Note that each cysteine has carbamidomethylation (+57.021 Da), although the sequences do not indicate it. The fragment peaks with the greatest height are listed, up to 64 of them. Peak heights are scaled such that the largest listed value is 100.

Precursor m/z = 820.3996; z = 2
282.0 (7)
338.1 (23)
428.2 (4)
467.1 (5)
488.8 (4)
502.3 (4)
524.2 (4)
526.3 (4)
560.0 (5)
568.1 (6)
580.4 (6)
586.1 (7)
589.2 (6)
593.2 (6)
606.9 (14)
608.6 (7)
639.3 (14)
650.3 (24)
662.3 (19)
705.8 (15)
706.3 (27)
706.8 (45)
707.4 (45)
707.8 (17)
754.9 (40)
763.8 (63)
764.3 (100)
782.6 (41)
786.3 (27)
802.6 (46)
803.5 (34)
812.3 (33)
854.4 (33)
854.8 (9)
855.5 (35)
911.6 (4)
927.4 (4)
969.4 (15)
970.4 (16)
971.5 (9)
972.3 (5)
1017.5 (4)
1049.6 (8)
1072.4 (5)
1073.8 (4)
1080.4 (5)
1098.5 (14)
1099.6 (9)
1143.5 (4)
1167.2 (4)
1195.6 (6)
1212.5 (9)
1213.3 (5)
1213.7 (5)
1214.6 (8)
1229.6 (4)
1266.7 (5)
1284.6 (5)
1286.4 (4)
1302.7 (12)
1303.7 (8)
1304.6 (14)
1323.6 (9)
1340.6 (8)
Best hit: ISVQNEDGTKTEYR [0.99]
Calculated monoisotopic mass: 1638.7849 Da
Error: -0.2 ppm
Intensity explained: 40%
Neutral mass: 1638.785 Da
Ion assignments:
b(3)-H2O+	282.0
y(2)+	338.1
b(4)+	428.2
y(3)+	467.1
b(5)-H2O+	524.2
y(10)++	606.9
y(13)-H2O++	754.9
y(13)++	764.3
b(7)+	786.3
prec-NH3++	812.3
y(7)+	854.4
b(9)-NH3+	927.4
y(8)+	969.4
b(10)+	1072.4
y(9)-H2O+	1080.4
y(9)+	1098.5
y(9)+ isotope	1099.6
y(10)+	1212.5
y(10)+ isotope	1213.3
b(12)-H2O+	1284.6
b(12)+	1302.7
b(12)+ isotope	1303.7
y(11)-NH3+	1323.6
y(11)+	1340.6

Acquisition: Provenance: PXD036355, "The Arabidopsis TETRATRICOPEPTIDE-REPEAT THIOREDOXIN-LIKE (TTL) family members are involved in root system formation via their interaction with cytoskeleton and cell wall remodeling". Sample: Arabidopsis thaliana. Proteins were subjected to digestion with trypsin. Tandem mass spectra were obtained on Orbitrap Fusion. Fragments were measured at unit resolution, so match them within 0.5 m/z.